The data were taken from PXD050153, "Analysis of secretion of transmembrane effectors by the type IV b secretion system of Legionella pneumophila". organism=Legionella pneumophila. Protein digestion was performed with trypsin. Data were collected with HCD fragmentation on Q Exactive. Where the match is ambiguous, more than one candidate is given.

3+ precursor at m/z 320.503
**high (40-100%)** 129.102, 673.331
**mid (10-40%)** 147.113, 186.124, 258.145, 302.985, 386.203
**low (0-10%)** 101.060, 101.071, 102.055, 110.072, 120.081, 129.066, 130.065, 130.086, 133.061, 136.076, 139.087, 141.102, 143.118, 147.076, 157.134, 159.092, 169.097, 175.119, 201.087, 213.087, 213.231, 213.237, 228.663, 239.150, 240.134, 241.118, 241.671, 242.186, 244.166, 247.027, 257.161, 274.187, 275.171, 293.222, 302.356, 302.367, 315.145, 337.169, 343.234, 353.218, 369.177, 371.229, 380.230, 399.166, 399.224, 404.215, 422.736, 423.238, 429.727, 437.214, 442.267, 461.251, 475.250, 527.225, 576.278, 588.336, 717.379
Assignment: TGKPDWQK (confidence 0.99)
Modified residues: none
Formula: C43H66N12O13
Calculated mass: 958.4872 Da
Cleavages seen: 6 of 7
Protein: Acyl-coenzyme A dehydrogenase (JBJ86_06495, A0AAN5T0Y3)
Position in protein: 107-114
Measured neutral mass: 958.487 Da
Specificity: one end was not made by the enzyme
Fragment annotation: 101.07 [Imm-Q]; 129.10 [y1-H2O]; 130.09 [y1-NH3]; 147.11 [y1]; 159.09 [Imm-W]; 257.16 [y2-H2O]; 258.15 [y2-NH3]; 275.17 [y2]; 337.17 [y5²⁺]; 399.17 [PDW internal]; 429.73 [y7²⁺]; 461.25 [y3]; 527.23 [PDWQ internal]; 576.28 [y4]; 673.33 [y5]